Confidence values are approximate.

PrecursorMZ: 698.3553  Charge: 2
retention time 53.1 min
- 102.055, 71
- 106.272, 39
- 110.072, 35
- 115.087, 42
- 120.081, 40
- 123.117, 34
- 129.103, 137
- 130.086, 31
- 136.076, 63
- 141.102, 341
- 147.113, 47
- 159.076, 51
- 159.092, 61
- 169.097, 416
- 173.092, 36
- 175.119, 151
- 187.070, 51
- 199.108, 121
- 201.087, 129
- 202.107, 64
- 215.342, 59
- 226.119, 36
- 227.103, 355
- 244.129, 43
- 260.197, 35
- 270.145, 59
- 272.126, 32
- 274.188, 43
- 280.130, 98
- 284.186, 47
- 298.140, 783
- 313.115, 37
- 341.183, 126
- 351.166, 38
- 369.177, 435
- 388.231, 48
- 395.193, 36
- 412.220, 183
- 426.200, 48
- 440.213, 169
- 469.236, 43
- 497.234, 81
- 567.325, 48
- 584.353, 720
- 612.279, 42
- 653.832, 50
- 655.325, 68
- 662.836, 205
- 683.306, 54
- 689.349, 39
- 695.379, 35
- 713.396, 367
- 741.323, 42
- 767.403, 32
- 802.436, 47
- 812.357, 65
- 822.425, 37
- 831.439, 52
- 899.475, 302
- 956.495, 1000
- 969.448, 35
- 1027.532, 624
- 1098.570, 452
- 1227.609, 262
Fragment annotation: 175.119 (y1), 274.188 (y2), 388.231 (y3), 584.353 (y5), 713.396 (y6), 899.475 (y7), 956.495 (y8), 1027.532 (y9), 1098.570 (y10), 1227.609 (y11), 662.836 (y12²⁺), 169.097 (b2), 298.140 (b3), 369.177 (b4), 440.213 (b5), 497.234 (b6), 812.357 (b8), 567.325 (y5-NH3), 695.379 (y6-H2O), 653.832 (y12-H2O²⁺), 280.130 (b3-H2O), 351.166 (b4-H2O), 141.102 (a2), 270.145 (a3), 341.183 (a4), 412.220 (a5), 689.349 (p-H2O²⁺), 173.092 (internal-EA-CO), 199.108 (internal-PE-CO), 201.087 (internal-EA), 227.103 (internal-PE), 272.126 (internal-EAA), 426.200 (internal-PEAAG), 612.279 (internal-PEAAGW), 102.055 (E immonium), 159.092 (W immonium)
Leading candidate: APEAAGWEPVNVR
Estimated confidence: 0.99
Monoisotopic mass: 1394.6943 Da
Precursor mass error: +1.3 ppm
Bond coverage: 11 of 12
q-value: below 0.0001
Protein match: Glycolate Oxidase (GOX, D8LDI6)
Order not fixed by the main ion series: P9-V10

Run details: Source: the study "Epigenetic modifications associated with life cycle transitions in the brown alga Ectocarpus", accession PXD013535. The sample comes from Ectocarpus siliculosus. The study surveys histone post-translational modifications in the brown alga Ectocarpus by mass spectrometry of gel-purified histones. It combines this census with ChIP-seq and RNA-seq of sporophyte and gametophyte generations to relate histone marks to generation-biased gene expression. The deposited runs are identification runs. Enzyme used for proteolysis: trypsin. Instrument: Q Exactive HF-X (fragmentation by HCD).